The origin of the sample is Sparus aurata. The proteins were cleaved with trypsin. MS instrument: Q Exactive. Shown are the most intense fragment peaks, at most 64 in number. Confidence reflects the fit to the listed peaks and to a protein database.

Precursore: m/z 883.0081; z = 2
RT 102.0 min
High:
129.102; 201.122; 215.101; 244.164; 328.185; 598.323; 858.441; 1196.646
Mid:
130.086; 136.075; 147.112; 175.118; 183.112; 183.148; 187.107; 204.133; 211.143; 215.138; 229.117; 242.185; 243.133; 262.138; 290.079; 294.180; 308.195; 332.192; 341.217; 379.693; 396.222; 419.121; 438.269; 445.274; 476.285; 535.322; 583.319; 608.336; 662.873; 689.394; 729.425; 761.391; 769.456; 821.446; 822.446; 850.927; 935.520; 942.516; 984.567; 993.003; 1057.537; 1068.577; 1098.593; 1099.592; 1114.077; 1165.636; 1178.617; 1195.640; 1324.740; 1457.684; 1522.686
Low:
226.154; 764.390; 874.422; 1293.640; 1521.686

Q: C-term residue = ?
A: Lysine, i.e. K.

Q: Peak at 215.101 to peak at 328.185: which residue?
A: Taking the difference yields 113.084, in agreement with leucine or isoleucine (L/I), residue mass 113.084.

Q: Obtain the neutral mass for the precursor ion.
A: Neutral mass = 2 × (m/z − 1.00728) = 1764.002 Da.

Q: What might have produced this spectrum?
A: DVIIKPDAPNTLLLDK, probability 0.99

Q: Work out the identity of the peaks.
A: 1196.65 y11; 328.19 b3; 129.10 y1-H2O; 215.10 b2; 147.11 y1; 1324.74 y12; 187.11 a2; 662.87 y12++; 130.09 y1-NH3; 262.14 y2; 984.57 y9; 1099.59 y10